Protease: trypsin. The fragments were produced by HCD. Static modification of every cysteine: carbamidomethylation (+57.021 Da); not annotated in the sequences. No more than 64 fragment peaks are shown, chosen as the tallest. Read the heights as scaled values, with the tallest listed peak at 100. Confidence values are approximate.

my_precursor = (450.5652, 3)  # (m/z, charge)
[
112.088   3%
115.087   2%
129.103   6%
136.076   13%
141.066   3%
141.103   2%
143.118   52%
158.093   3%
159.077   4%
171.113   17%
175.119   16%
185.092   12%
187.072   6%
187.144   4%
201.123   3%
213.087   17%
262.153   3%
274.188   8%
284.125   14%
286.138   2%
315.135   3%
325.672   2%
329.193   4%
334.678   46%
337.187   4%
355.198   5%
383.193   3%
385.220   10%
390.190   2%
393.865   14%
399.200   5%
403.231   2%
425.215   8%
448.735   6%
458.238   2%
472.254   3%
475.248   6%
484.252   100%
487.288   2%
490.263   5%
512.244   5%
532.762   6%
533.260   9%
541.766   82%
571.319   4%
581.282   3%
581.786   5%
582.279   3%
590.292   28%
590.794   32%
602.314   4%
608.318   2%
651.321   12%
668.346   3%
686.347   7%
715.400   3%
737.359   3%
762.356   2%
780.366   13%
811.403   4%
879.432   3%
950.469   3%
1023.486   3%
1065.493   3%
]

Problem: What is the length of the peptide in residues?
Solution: 12 residues.

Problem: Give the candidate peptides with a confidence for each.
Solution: AVPDAVESRYSR
Estimated probability: 99%

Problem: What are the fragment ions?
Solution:
mz,ion
112.088,immonium R-NH3
136.076,immonium Y
143.118,a2
158.093,y1-NH3
159.077,int DA-CO
171.113,b2
175.119,y1
185.092,int PD-CO
187.072,int DA
213.087,int PD
262.153,y2
284.125,int PDA
286.138,int DAV
325.672,y5-H2O^2+
334.678,y5^2+
355.198,a4
383.193,b4
390.190,y6-H2O^2+
393.865,y10^3+
399.200,y6^2+
425.215,y3
448.735,y7^2+
472.254,int VESR
475.248,y8-H2O^2+
484.252,y8^2+
532.762,y9-H2O^2+
541.766,y9^2+
581.282,y10-H2O^2+
590.292,y10^2+
590.794,y10^2+ iso1
651.321,y5-NH3
668.346,y5
780.366,y6-NH3
879.432,y7-NH3
950.469,y8-NH3
1065.493,y9-NH3